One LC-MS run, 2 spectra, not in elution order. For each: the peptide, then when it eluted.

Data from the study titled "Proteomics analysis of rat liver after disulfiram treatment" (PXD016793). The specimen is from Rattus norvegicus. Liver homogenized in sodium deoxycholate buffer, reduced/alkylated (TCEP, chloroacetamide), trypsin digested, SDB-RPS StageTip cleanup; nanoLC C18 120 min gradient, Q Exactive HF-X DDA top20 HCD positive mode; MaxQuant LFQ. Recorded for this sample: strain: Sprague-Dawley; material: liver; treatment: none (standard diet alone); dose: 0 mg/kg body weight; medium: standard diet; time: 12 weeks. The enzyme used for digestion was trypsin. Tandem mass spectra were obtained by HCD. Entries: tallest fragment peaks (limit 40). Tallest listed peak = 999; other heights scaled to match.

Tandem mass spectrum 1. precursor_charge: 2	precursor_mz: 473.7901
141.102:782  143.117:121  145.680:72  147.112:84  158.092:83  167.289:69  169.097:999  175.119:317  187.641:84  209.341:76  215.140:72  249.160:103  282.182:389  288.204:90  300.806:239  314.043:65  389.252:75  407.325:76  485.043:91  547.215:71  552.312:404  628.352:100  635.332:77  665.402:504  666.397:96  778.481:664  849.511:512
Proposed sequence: PALLYTLR [99%]
Annotated peaks: 141.102 a2, 158.092 y1-NH3, 169.097 b2, 175.119 y1, 215.140 int TL, 282.182 b3, 288.204 y2, 389.252 y3, 552.312 y4, 665.402 y5, 778.481 y6, 849.511 y7
Eluted at 119.5 min

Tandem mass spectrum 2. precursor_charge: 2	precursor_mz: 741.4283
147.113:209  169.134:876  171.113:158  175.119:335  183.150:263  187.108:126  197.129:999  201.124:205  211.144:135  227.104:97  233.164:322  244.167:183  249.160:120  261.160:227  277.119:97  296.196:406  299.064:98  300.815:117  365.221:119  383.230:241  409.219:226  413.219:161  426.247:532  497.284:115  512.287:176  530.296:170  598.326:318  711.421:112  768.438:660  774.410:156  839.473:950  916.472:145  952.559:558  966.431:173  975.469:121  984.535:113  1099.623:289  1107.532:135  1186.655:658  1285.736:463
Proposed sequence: PVVSFIAGITAPPGR [99%]
Annotated peaks: 169.134 a2, 171.113 int GI, 175.119 y1, 187.108 int VS, 197.129 b2, 233.164 int FI-CO, 261.160 int FI, 296.196 b3, 365.221 b4-H2O, 383.230 b4, 409.219 y4-NH3, 426.247 y4, 497.284 y5, 512.287 b5-H2O, 530.296 b5, 598.326 y6, 711.421 y7, 768.438 y8, 839.473 y9, 952.559 y10, 1099.623 y11, 1186.655 y12, 1285.736 y13
Eluted at 125.2 min